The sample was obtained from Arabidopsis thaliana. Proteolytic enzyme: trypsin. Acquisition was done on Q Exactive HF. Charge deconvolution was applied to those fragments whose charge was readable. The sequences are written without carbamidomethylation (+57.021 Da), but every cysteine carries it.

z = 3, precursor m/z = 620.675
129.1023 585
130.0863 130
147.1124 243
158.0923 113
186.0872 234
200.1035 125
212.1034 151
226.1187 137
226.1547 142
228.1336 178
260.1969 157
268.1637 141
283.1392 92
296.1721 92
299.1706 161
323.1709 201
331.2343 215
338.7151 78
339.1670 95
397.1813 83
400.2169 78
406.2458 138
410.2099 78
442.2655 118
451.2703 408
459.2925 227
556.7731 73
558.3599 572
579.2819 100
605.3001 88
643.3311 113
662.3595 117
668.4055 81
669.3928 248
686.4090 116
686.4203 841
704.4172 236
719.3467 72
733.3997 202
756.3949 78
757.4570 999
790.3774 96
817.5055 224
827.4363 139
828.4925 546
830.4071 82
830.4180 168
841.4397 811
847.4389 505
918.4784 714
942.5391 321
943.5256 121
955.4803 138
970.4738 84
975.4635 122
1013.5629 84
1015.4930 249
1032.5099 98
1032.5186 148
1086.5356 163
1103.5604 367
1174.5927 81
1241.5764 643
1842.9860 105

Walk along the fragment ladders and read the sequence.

Neutral mass 1859.003 Da (precursor m/z 620.675, 3+).

y series | from C-terminus | start H2O + H+ (19.018):
y1 147.1124: +128.0946 = K
y2 260.1969: +113.0845 = L/I
y3 331.2343: +71.0374 = A
y4 459.2925: +128.0582 = Q
y5 558.3599: +99.0674 = V
y6 686.4203: +128.0604 = Q
y7 757.4570: +71.0367 = A
y8 828.4925: +71.0355 = A
y9 942.5391: +114.0466 = N
y10 1013.5629: +71.0238 = A
The whole peptide (MH+) lies 846.45 above the last y ion, matching an unassigned stretch

b ladder (N-terminus first), start = proton (1.007):
b2 226.1547: +225.1474 = maybe K + P; order not shown
b4 451.2703: +225.1156 = maybe P + Q; order not shown
b6 662.3595: +211.0892 = maybe N + P; order not shown
b7 733.3997: +71.0402 = A
b8 847.4389: +114.0392 = N
b9 918.4784: +71.0395 = A
b10 1032.5186: +114.0402 = N
b11 1103.5604: +71.0418 = A
b12 1174.5927: +71.0323 = A

From these steps alone: (225.1474 Da)(225.1156 Da)(211.0892 Da)ANANAAQVQALK. L = Leu or Ile.

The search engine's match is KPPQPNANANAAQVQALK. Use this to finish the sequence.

225.1474 = KP (calculated 225.148)
225.1156 = PQ (calculated 225.111)
211.0892 = PN (calculated 211.096)
Total: 1859.001 Da calculated, 1859.003 Da from the precursor.

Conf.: 99%
Labelled peaks: y1 at 147.1124 | y2 at 260.1969 | y3 at 331.2343 | y4 at 459.2925 | y5 at 558.3599 | y6 at 686.4203 | y7 at 757.4570 | y8 at 828.4925 | y9 at 942.5391 | y10 at 1013.5629 | b2 at 226.1547 | b4 at 451.2703 | b6 at 662.3595 | b7 at 733.3997 | b8 at 847.4389 | b9 at 918.4784 | b10 at 1032.5186 | b11 at 1103.5604 | b12 at 1174.5927 | y1-H2O at 129.1023 | y1-NH3 at 130.0863 | y4-NH3 at 442.2655 | y6-NH3 at 669.3928 | b6-NH3^2 at 323.1709 | b8-NH3 at 830.4180 | b10-NH3 at 1015.4930 | b11-NH3 at 1086.5356 | b12-NH3^2 at 579.2819 | b15-H2O^2 at 756.3949 | int. NA-CO at 158.0923 | int. NA at 186.0872 | int. AQ at 200.1035 | int. PN at 212.1034 | int. PQ at 226.1187 | int. QV at 228.1336 | int. PNA at 283.1392 | int. AQV at 299.1706 | int. PNAN at 397.1813 | int. PPQPNA at 605.3001